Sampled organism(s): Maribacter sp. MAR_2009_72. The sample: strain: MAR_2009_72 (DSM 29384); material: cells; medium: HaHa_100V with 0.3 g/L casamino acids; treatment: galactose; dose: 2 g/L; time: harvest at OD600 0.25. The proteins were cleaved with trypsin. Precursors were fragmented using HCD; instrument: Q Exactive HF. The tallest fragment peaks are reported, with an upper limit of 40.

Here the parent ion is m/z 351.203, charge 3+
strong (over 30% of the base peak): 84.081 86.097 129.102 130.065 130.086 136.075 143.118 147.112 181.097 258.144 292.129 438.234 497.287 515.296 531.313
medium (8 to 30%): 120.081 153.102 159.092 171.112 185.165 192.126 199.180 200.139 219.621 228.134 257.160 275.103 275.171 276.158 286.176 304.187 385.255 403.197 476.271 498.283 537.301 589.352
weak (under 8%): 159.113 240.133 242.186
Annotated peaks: [(84.081, "imm K-NH3"), (86.097, "imm L/I"), (129.102, "y1-H2O"), (130.086, "y1-NH3"), (136.075, "imm Y"), (147.112, "y1"), (159.092, "imm W"), (219.621, "y3^2"), (242.186, "b2"), (257.160, "y2-H2O"), (258.144, "y2-NH3"), (275.171, "y2"), (292.129, "int YQ"), (438.234, "y3"), (497.287, "b4-H2O"), (515.296, "b4"), (537.301, "y4")]
Leading candidate: KLWSVYQK, 99%
PTMs: none | Molecular formula: C51H78N12O12 | Monoisotopic mass: 1050.5862 Da | Cleavages seen: 5 of 7 | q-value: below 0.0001 | Measured neutral mass: 1050.587 Da | Stretches of unproven order: K1-L2, W3-S4